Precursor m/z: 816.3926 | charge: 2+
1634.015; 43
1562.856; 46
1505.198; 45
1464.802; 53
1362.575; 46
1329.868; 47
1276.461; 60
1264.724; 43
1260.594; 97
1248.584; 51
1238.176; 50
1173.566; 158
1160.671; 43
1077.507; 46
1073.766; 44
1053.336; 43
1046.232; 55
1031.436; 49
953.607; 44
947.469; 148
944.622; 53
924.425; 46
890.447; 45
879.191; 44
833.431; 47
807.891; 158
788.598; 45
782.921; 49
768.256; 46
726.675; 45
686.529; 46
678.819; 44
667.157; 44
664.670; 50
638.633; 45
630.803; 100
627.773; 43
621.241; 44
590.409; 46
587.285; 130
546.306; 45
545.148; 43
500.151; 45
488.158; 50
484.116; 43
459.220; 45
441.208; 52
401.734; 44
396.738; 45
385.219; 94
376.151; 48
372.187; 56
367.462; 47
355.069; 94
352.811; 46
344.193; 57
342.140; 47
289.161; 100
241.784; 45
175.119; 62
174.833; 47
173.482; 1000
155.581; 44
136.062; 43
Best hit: GSAGVSPEGGPAGGYAAAR
Assignment confidence: high, 90%
Modifications: none
Calculated mass: 1630.7699 Da
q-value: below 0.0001
Source protein: Flagellar associated protein (CHLRE_14g625550v5, A0A2K3CYA1)
Protein positions: 180-198
Taxon: Chlamydomonas reinhardtii
Peak identities:
1173.566: y13
947.469: y11
587.285: y13++
630.803: y14++
1260.594: y14
175.119: y1
344.193: a5
372.187: b5
441.208: b6-H2O
833.431: y9
459.220: b6
890.447: y10

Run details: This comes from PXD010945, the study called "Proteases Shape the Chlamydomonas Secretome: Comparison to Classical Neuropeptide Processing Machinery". The sample was prepared from Chlamydomonas reinhardtii. Recorded for this sample: material: soluble secretome of mating gametes; extract: SDS-PAGE gel slice, tryptic digest. The sample was digested using trypsin. Fragmentation: HCD; instrument: Orbitrap Fusion.